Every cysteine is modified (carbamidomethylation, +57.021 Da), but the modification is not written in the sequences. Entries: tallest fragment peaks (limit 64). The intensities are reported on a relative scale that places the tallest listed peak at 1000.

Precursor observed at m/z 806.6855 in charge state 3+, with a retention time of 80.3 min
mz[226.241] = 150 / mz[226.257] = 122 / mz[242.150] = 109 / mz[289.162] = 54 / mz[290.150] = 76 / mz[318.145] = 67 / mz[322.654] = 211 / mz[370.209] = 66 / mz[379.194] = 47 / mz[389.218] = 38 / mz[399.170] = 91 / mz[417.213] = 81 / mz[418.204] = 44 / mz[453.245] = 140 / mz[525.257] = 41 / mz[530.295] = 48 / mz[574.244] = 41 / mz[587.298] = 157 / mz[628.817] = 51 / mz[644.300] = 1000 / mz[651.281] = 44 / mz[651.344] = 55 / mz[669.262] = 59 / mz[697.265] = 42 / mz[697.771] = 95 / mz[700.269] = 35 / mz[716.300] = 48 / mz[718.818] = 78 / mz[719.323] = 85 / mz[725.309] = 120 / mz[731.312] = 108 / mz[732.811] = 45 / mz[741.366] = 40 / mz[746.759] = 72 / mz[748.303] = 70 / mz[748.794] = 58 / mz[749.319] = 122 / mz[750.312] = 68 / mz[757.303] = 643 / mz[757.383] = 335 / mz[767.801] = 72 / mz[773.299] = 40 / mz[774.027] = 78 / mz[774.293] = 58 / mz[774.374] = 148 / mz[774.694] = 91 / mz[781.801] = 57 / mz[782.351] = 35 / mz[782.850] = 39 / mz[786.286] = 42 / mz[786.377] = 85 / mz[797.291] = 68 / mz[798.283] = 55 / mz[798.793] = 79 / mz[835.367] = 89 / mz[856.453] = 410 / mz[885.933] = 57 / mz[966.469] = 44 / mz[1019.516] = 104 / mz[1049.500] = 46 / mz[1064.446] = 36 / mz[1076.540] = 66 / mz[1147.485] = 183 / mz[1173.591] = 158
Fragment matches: 289.162: y2, 418.204: y3, 644.300: y5, 322.654: y5++, 757.383: y6, 379.194: y6++, 856.453: y7, 1019.516: y8, 1076.540: y9, 1173.591: y10, 587.298: y10++, 835.367: y14++, 242.150: b2, 370.209: b3, 749.319: b6, 1064.446: b9, 628.817: y11-H3PO4++, 786.377: y14-H3PO4++, 453.245: b4-H3PO4, 651.344: b6-H3PO4, 731.312: b6-H2O, 966.469: b9-H3PO4, 1147.485: b10-H3PO4, 774.027: parent-H3PO4+++, 318.145: PGY internal, 417.213: PGYV internal, 530.295: PGYVI internal
Suggested sequence: LQQT(ph)PTPM(ox)AT(ph)PGYVIPEENR (90%); alternatively LQQTPT(ph)PM(ox)AT(ph)PGYVIPEENR (5%)
Too few site-determining ions to place the modification firmly.
Molecular formula: C98H158N26O39P2S; Error: -1.2 ppm; Matched intensity: 56%; Bond coverage: 12 of 19; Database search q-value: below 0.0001; Precursor neutral mass: 2417.035 Da; Order taken from the database: L1-Q2, T4-T6, P7-A9, P16-E17, N19-R20

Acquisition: Taxonomy: Arabidopsis thaliana. Recorded for this sample: strain: Col-0; genotype: wild type; material: root; treatment: abscisic acid (ABA); dose: 50 µM; time: 0 min; extract: phosphopeptide enrichment (HAMMOC). The digest was prepared with trypsin. Which instrument and fragmentation? Q Exactive and HCD.